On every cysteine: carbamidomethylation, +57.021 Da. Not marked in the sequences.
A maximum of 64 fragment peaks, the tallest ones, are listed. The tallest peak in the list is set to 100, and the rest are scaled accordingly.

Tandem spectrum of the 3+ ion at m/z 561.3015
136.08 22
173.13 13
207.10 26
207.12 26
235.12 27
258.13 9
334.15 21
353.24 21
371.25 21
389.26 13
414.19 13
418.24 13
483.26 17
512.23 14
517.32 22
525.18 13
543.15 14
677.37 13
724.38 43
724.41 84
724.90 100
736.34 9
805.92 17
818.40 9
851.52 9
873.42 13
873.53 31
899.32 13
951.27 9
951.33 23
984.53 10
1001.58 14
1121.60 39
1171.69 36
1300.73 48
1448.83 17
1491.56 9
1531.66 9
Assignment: AYFEGLQDKLTQIR (prob. 90%)
Chemical formula: C76H120N20O23; Backbone bonds with an ion: 7 of 13; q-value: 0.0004; Species: Fasciola hepatica; Measured neutral mass: 1680.883 Da; Order not fixed by the main ion series: G5-L6, D8-L10, T11-R14
Fragment ions: 517.32 y4, 873.53 y7, 1001.58 y8, 1171.69 y10, 1300.73 y11, 724.41 y12(2+), 805.92 y13(2+), 136.08 immonium Y

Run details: The sample analysed here came from Fasciola hepatica. Extracellular vesicles from 5 h adult worm excretory-secretory culture, concentrated by gravity flow dialysis (1000 kDa) and 0.2 µm filtered; in-solution trypsin digestion, C18 stage tip, nanoLC-ESI-MS/MS on Orbitrap Fusion, Mascot/Scaffold search. Experimental condition: material: extracellular vesicles from excretory-secretory products; time: adult stage, 5 h culture; extract: gravity flow dialysis isolation. Peptides were produced with trypsin as the protease.